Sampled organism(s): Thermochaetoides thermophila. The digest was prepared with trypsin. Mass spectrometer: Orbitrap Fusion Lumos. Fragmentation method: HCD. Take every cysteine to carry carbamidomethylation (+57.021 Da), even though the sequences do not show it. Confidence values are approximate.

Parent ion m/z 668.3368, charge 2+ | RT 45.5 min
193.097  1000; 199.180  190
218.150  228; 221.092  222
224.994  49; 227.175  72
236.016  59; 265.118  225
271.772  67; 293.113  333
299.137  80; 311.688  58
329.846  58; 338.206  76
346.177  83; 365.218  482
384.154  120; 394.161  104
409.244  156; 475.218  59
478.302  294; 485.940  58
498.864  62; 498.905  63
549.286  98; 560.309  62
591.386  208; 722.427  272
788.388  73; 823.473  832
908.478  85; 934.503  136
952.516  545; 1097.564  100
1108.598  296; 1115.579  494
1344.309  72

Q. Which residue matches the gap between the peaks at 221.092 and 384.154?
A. Spacing 163.062 -> tyrosine (Y), residue mass 163.063.

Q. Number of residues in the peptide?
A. The peptide is 11 residues long.

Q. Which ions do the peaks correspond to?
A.
218.150: y2 +AK
365.218: y3 +F
478.302: y4 +L
591.386: y5 +I
722.427: y6 +M
823.473: y7 +T
952.516: y8 +E
1115.579: y9 +Y
221.092: b2 +GY
384.154: b3 +Y
934.503: y8-H2O
1097.564: y9-H2O
549.286: y9-H2O++
193.097: a2
199.180: internal-IL-CO
227.175: internal-IL
265.118: internal-YE-CO
293.113: internal-YE
346.177: internal-TMI
394.161: internal-YET
475.218: internal-ETMI

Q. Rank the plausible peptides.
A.
1. GYYETMILFAK (secure, 99%)

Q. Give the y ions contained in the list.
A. y2, y3, y4, y5, y6, y7, y8 and y9.